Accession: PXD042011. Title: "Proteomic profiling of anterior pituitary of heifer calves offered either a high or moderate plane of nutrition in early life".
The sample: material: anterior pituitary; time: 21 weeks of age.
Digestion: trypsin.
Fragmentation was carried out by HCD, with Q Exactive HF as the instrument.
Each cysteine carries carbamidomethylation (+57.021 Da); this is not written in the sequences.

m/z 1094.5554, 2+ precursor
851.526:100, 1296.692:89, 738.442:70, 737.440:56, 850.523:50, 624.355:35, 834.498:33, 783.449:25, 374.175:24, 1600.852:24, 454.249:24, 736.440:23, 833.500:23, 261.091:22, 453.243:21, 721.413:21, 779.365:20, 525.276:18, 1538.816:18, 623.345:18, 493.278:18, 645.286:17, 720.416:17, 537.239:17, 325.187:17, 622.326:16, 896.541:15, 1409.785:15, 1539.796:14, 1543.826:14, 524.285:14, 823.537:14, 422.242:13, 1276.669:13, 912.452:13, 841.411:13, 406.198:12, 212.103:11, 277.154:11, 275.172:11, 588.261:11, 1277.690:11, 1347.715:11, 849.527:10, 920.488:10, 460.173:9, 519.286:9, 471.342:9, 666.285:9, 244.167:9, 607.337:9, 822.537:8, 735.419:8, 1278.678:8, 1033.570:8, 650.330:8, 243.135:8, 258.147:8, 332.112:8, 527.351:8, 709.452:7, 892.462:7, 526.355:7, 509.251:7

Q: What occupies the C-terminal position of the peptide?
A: K, that is, lysine.

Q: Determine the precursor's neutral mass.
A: 2187.096 Da, the result of (m/z minus 1.00728) times 2.

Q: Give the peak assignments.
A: 275.172 -> y2+, 422.242 -> y3+, 493.278 -> y4+, 622.326 -> y5+, 920.488 -> y8+, 1033.570 -> y9+, 1276.669 -> y11+, 1347.715 -> y12+, 1543.826 -> y14+, 1600.852 -> y15+, 460.173 -> b5+, 588.261 -> b6+, 645.286 -> b7+, 841.411 -> b9+, 912.452 -> b10+, 258.147 -> y2-NH3+, 212.103 -> b3-H2O+

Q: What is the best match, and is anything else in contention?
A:
1) GATDDKGPVAGWINALEAFQK 99%

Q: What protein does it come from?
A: Cytosolic non-specific dipeptidase (CNDP2, Q3ZC84), residues 129 to 149.

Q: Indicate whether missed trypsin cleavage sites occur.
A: 1 (after K6).